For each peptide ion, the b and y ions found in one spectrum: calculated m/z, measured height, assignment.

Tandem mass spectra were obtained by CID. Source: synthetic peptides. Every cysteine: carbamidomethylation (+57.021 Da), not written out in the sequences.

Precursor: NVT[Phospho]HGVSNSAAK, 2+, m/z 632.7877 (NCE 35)
575.7662; 100.0 y11++
733.3839; 93.0 y8
532.1915; 63.0 b4
577.2940; 63.0 y6
435.7250; 52.0 y9++
870.4428; 46.0 y9
526.2321; 40.0 y10++
688.2814; 28.0 b6
1118.4626; 20.0 b11
676.3624; 19.0 y7
395.1326; 16.0 b3
1051.4568; 11.0 y10
490.2620; 10.0 y5
589.2130; 10.0 b5
218.1499; 7.0 y2
376.2191; 7.0 y4
889.3564; 6.0 b8
214.1186; 5.0 b2
289.1870; 4.0 y3
559.7349; 4.0 b11++
1047.4255; 4.0 b10
488.6978; 2.0 b9++
775.3134; 2.0 b7
976.3884; 2.0 b9

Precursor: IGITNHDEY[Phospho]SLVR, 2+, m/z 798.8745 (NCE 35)
961.4026; 100.0 y7
1098.4615; 87.0 y8
657.2797; 76.0 y10++
742.3325; 68.0 y12++
713.8218; 54.0 y11++
751.3734; 50.0 b7
846.3757; 46.0 y6
717.3331; 37.0 y5
1212.5045; 35.0 y9
549.7344; 31.0 y8++
636.3464; 31.0 b6
1422.6301; 28.0 b12
606.7559; 26.0 y9++
474.3035; 15.0 y4
1313.5521; 12.0 y10
499.2875; 11.0 b5
880.4159; 10.0 b8
1123.4456; 9.0 b9
387.2714; 8.0 y3
662.2845; 8.0 b11++
711.8187; 7.0 b12++
1323.5616; 7.0 b11
481.2050; 6.0 y7++
274.1874; 5.0 y2
376.1903; 5.0 b7++
385.2445; 5.0 b4
1210.4777; 5.0 b10
423.6915; 4.0 y6++
605.7424; 3.0 b10++
284.1969; 2.0 b3
562.2264; 2.0 b9++
1483.6577; 1.0 y12

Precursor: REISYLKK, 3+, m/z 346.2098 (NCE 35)
399.2350; 100.0 b3
486.2671; 95.9 b4
388.2918; 91.8 y3
551.3552; 65.8 y4
286.1510; 54.8 b2
276.1812; 49.3 y4++
319.6972; 41.1 y5++
649.3304; 27.4 b5
275.2078; 26.0 y2
376.2393; 24.7 y6++
243.6372; 23.3 b4++
147.1128; 19.2 y1
638.3872; 16.4 y5
194.6496; 13.7 y3++
325.1689; 13.7 b5++
762.4145; 9.6 b6
445.7584; 5.5 b7++

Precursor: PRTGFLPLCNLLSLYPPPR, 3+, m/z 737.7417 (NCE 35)
873.4740; 100.0 b15++
466.2773; 93.0 y4
629.3406; 46.0 y5
691.8843; 40.0 b12++
791.9423; 37.0 b14++
829.4567; 33.0 y7
635.3423; 31.0 b11++
942.5407; 18.0 y8
672.3828; 12.0 b6
922.0004; 9.0 b16++
578.8002; 8.0 b10++
369.2245; 5.0 y3
721.8948; 5.0 y12++
742.4246; 4.0 y6
769.4355; 4.0 b7
770.4213; 4.0 y13++
882.5196; 4.0 b8
233.6423; 3.0 y4++
521.7787; 3.0 b9++
272.1717; 2.0 y2
371.7159; 2.0 y6++
559.2987; 2.0 b5
585.3375; 2.0 y10++
665.3528; 2.0 y11++
826.9633; 2.0 y14++
970.5268; 2.0 b17++
1019.0532; 2.0 b18++
1055.6248; 2.0 y9
1169.6677; 2.0 y10
254.1611; 1.0 b2
315.1739; 1.0 y5++
900.4975; 1.0 y15++
1042.5503; 1.0 b9
1057.5826; 1.0 y18++
1745.9407; 1.0 b15

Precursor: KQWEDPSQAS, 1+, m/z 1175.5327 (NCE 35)
687.3097; 100.0 b5
1070.4901; 62.0 b9
999.4531; 26.0 b8
919.3792; 12.0 y8
489.2303; 10.0 y5
871.3945; 8.0 b7
1047.4377; 7.0 y9
572.2827; 5.0 b4
604.2573; 4.0 y6
443.2401; 2.0 b3
733.2999; 1.0 y7

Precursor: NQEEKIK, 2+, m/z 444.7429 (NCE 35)
646.3770; 100.0 y5
388.2918; 44.0 y3
243.1088; 31.0 b2
742.3730; 28.0 b6
147.1128; 24.0 y1
517.3344; 21.0 y4
372.1514; 18.0 b3
260.1969; 17.0 y2
371.6901; 17.0 b6++
501.1940; 14.0 b4
629.2889; 13.0 b5
774.4356; 4.0 y6
259.1708; 2.0 y4++
315.1481; 2.0 b5++

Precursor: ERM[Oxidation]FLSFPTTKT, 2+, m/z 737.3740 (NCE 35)
927.4393; 100.0 b7
547.3086; 38.5 y5
672.8527; 35.9 y11++
1226.5874; 35.9 b10
1125.5398; 25.6 b9
693.3389; 20.5 b5
780.3709; 17.9 b6
781.4091; 17.9 y7
694.3770; 15.4 y6
677.8448; 10.3 b11++
248.1605; 5.1 y2
349.2082; 5.1 y3
563.2735; 2.6 b9++
580.2548; 2.6 b4

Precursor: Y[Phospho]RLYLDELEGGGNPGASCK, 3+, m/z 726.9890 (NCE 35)
780.8401; 100.0 b13++
619.2868; 77.0 y6
904.3964; 57.0 y10
893.3958; 49.0 b16++
695.3079; 48.0 b11++
638.2853; 47.0 y13++
666.7972; 37.0 b10++
573.7652; 35.0 y12++
847.3727; 34.0 y9
1033.4368; 29.0 y11
790.3512; 23.0 y8
394.1755; 21.0 y3
936.9118; 18.0 b17++
517.2220; 17.0 y11++
452.7007; 15.0 y10++
1016.9272; 14.0 b18++
1146.5208; 14.0 y12
1275.5657; 14.0 y13
310.1471; 13.0 y6++
789.3695; 9.0 b5
465.2126; 8.0 y4
522.2341; 7.0 y5
857.8773; 7.0 b15++
307.1435; 6.0 y2
676.2855; 6.0 b4
829.3665; 5.0 b14++
733.3298; 4.0 y7
1560.6730; 4.0 b13
261.6207; 2.0 y5++
367.1685; 2.0 y7++
395.1884; 2.0 b5++
424.1900; 2.0 y9++
513.2221; 2.0 b3
752.3408; 2.0 y15++
890.4146; 2.0 y17++
968.4651; 2.0 y18++
1446.6301; 2.0 b12
400.1381; 1.0 b2
833.8725; 1.0 y16++
1332.5872; 1.0 b10

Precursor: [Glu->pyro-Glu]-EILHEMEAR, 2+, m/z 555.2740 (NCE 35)
386.6740; 100.0 y6++
635.2817; 91.0 y5
506.2391; 60.0 y4
475.2664; 37.0 b4
443.2160; 36.0 y7++
604.3090; 30.0 b5
772.3406; 26.0 y6
864.3920; 23.0 b7
246.1561; 22.0 y2
375.1987; 17.0 y3
735.3494; 9.0 b6
935.4291; 9.0 b8
368.1783; 7.0 b6++
175.1190; 6.0 y1
499.7580; 6.0 y8++
338.2074; 4.0 b3
468.2182; 4.0 b8++
225.1234; 2.0 b2
432.6996; 2.0 b7++
885.4247; 2.0 y7
253.6232; 1.0 y4++

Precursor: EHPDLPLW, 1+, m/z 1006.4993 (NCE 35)
740.3978; 100.0 y6
592.2725; 74.0 b5
802.4094; 33.0 b7
415.2340; 27.0 y3
528.3181; 9.0 y4
479.1885; 6.0 b4
877.4567; 4.0 y7
689.3253; 3.0 b6
318.1812; 2.0 y2

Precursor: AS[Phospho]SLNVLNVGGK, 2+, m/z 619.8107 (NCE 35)
587.3511; 100.0 y6
474.2671; 44.0 y5
800.4625; 36.0 y8
686.4196; 27.0 y7
261.1557; 24.0 y3
360.2242; 21.0 y4
553.2018; 12.0 b5
652.2702; 12.0 b6
978.4656; 9.0 b9
439.1588; 8.0 b4
765.3542; 7.0 b7
879.3972; 5.0 b8
1000.5786; 5.0 y10
204.1343; 4.0 y2
500.7929; 3.0 y10++
913.5466; 3.0 y9
1035.4871; 3.0 b10
239.0428; 2.0 b2
457.2769; 2.0 y9++
584.2921; 2.0 y11++
1092.5085; 2.0 b11
400.7349; 1.0 y8++